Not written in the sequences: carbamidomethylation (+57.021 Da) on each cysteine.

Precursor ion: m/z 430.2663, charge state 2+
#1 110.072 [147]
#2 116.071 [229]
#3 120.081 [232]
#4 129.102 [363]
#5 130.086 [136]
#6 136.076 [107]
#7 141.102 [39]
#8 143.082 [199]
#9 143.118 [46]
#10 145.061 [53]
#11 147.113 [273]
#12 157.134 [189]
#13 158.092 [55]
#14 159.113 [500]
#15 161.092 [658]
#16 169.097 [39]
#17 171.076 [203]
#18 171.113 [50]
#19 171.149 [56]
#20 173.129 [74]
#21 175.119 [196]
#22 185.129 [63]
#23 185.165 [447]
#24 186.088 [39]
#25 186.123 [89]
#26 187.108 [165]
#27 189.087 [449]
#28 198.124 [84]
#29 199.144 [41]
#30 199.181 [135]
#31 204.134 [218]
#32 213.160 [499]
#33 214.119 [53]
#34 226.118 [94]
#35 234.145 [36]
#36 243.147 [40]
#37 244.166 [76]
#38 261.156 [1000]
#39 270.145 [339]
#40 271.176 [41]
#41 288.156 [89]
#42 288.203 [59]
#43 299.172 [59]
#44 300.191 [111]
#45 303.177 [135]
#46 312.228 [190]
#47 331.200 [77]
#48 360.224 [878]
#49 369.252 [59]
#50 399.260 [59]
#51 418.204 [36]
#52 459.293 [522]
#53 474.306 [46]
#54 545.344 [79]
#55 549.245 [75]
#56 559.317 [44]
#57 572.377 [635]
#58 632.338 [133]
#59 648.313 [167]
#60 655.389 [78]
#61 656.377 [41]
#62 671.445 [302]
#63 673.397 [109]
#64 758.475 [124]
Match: TSVLVVGGK (confident)
Formula: C38H70N10O12
Fragment ions: 261.16 -> y3, 360.22 -> y4, 161.09 -> a2, 572.38 -> y6, 459.29 -> y5, 213.16 -> internal VL, 189.09 -> b2, 185.17 -> internal VL-CO, 129.10 -> y1-H2O, 270.15 -> b3-H2O, 671.45 -> y7, 147.11 -> y1, 204.13 -> y2, 171.08 -> b2-H2O, 312.23 -> internal VLV, 187.11 -> y2-NH3, 130.09 -> y1-NH3, 758.48 -> y8, 300.19 -> internal SVL, 288.16 -> b3, 186.12 -> y2-H2O, 369.25 -> internal LVVG, 399.26 -> internal SVLV, 171.15 -> internal VV-CO, 214.12 -> internal VGG, 199.14 -> internal VV, 243.15 -> y3-H2O

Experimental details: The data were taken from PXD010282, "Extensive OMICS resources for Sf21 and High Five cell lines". Organisms in this study: Spodoptera frugiperda and Trichoplusia ni. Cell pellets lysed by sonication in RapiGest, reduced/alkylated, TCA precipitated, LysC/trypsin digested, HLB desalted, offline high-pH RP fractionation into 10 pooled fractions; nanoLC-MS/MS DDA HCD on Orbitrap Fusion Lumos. Conditions of this sample: strain: Sf21; material: cells; extract: tryptic peptides, high pH reversed-phase prefractionated; method: MaxQuant Andromeda peak list, HCD FTMS. The enzyme used for digestion was trypsin. Multiply charged fragments may be listed at their singly charged m/z, since the data were charge-deconvoluted.